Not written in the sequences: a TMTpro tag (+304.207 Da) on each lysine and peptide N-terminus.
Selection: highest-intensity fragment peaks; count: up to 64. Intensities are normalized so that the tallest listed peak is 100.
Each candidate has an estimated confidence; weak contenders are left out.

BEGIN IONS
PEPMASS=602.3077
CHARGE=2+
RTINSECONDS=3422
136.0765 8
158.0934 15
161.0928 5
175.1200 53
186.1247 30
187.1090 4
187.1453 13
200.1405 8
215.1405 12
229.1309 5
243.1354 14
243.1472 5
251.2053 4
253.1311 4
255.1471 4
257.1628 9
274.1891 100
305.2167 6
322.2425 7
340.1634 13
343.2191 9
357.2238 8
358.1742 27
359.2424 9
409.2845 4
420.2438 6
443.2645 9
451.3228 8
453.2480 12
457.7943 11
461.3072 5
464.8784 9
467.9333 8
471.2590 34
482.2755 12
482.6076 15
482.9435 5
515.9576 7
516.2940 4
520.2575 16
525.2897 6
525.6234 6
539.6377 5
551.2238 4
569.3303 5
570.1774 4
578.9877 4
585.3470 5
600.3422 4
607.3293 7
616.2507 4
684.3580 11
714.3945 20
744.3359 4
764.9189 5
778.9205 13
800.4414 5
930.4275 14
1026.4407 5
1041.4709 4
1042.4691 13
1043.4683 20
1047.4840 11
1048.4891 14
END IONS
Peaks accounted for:
175.1200	y1
274.1891	y2
520.2575	y4
569.3303	b2
684.3580	b3
930.4275	b5
158.0934	y1-NH3
257.1628	y2-NH3
136.0765	Imm-Y
305.2167	intact tag
Candidate: TYDMDVR
Confidence in the match: likely, 80%

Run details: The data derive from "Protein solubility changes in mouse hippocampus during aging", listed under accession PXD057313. Organism of origin: Mus musculus. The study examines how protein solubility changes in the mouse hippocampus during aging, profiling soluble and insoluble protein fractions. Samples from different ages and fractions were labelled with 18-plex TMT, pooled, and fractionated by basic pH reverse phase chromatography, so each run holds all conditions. Sample conditions: run type: fraction series; material: hippocampus; fraction: 27. Digestion was done with trypsin. Precursors were fragmented using HCD; instrument: Orbitrap Exploris 480.